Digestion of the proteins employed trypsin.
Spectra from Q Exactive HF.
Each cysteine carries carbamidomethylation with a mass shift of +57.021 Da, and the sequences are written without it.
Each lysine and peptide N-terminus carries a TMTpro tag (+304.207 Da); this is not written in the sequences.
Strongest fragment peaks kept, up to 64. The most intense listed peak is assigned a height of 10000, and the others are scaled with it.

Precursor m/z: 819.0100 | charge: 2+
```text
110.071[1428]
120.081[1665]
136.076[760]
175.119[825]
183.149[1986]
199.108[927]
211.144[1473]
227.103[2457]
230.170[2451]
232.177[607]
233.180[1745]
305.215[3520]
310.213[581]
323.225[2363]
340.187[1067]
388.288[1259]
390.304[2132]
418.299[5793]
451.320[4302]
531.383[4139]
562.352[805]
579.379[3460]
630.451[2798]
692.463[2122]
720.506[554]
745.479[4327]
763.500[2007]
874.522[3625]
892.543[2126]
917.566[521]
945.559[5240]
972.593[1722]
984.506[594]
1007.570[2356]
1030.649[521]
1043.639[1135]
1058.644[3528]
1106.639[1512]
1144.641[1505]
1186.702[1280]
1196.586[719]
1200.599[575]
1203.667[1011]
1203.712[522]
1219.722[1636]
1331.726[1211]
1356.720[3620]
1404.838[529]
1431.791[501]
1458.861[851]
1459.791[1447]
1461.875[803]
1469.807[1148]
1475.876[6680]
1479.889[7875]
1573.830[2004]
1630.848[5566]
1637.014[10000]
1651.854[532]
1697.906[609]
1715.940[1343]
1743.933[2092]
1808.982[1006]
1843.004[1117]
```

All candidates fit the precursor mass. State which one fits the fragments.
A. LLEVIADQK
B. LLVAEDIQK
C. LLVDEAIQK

LLVDEAIQK, choice C. Ion matches (b and y): 8 for A, 12 for B and 16 for C.

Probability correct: 0.99
Assignments: 1637.014 (precursor), 418.299 (b(1)), 945.559 (b(6)), 745.479 (b(4)), 451.320 (y(1)), 531.383 (b(2)), 874.522 (b(5)), 1058.644 (b(7)), 305.215 (intact tag), 579.379 (y(2)), 630.451 (b(3)), 1007.570 (y(6)), 390.304 (a(1)), 892.543 (y(5)), 692.463 (y(3)), 763.500 (y(4)), 1219.722 (y(8)), 1106.639 (y(7)), 1186.702 (b(8)), 562.352 (y(2)-NH3), 917.566 (a(6)), 1030.649 (a(7))